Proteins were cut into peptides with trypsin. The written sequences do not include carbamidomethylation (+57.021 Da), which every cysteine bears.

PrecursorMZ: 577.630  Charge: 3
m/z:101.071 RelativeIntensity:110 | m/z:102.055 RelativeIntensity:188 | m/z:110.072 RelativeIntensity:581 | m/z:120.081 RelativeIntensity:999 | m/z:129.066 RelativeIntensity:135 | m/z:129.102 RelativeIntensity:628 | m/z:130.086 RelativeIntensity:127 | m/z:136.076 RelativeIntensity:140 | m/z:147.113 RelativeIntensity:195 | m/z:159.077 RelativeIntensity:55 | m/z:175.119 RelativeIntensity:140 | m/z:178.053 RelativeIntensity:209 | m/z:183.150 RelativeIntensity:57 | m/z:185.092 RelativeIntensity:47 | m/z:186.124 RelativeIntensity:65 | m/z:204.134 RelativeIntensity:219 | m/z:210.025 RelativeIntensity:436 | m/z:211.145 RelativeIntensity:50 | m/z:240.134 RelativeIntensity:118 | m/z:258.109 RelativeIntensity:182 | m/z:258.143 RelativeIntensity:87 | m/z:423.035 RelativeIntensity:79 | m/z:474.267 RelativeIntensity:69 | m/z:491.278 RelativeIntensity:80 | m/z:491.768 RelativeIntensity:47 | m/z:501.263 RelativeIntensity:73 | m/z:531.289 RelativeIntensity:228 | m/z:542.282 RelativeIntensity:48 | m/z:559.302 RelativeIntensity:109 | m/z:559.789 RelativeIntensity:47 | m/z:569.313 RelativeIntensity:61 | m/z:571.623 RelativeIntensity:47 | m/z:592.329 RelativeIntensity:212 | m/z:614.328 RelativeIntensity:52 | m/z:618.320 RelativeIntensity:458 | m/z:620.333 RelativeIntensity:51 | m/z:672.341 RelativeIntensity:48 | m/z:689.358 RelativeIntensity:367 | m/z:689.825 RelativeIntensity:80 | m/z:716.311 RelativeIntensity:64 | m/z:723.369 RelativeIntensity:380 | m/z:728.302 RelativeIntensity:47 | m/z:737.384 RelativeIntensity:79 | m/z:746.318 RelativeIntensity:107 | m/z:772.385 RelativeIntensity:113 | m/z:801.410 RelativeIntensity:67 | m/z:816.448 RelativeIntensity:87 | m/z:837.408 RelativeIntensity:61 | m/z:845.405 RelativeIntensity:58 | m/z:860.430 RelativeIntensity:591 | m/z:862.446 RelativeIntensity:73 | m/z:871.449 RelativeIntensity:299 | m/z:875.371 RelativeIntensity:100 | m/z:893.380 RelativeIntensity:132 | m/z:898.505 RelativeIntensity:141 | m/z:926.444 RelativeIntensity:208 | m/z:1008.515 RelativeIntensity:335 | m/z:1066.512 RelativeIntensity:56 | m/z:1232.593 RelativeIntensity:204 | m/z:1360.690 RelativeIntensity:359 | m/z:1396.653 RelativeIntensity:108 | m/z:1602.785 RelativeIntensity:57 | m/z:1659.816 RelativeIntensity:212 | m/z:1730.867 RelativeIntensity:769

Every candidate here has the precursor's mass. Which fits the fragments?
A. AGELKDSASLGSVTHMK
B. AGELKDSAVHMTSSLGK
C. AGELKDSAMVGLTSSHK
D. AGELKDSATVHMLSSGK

Answer: B
b and y ions matched: 9 for A, 14 for B, 9 for C and 11 for D.

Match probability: 99%
Peak identities:
ion	m/z
precursor	1730.867
y1-H2O	129.102
y8	860.430
imm. H	110.072
y7	723.369
y13	1360.690
b10	1008.515
b9	871.449
y2	204.134
y6	592.329
y12	1232.593
y1	147.113
imm. E	102.055
b3	258.109
b2	129.066
y1-NH3	130.086
internal-SAV-H2O	240.134
b8	772.385
a2	101.071
b14-H2O	1396.653
internal-SAV	258.143
y5	491.278
y14^2	737.384
y2-H2O	186.124
internal-SA	159.077
y13-NH3^2	672.341
precursor-H2O^3	571.623